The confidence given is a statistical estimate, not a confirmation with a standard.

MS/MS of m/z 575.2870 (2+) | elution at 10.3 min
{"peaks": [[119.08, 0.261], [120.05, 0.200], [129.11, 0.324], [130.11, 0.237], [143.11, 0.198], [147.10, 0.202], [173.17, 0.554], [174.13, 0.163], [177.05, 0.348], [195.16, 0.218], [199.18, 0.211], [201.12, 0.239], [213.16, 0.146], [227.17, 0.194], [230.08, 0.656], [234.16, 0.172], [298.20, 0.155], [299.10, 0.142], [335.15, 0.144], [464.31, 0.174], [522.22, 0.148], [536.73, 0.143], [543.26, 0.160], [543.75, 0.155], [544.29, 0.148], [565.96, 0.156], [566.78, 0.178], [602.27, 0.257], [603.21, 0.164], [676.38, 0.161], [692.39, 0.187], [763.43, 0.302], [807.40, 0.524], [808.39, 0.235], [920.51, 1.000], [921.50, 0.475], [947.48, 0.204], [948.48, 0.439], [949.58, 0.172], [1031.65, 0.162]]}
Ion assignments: y1 at 147.10 | y2 at 234.16 | y3 at 335.15 | y4 at 464.31 | y6 at 692.39 | y7 at 807.40 | y8 at 920.51 | b2 at 230.08 | y1-H2O at 129.11 | b2-NH3 at 213.16 | y7 13C at 808.39 | y8 13C at 921.50
Assignment: TQIDLDETSK (confidence 0.99)
Chemical formula: C47H80N12O21
Monoisotopic mass: 1148.5561 Da
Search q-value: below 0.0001
Protein match: Lysine--tRNA ligase (lysS, A9A261)
Organism: Nitrosopumilus maritimus

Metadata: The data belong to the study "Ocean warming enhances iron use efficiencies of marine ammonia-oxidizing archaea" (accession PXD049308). Taxon: Nitrosopumilus maritimus SCM1. Sample conditions: strain: SCM1; material: whole cells; medium: trace metal clean medium with 1 mM ammonia. enzyme=trypsin. Recorded on Orbitrap Fusion. Fragment tolerance: 0.5 m/z.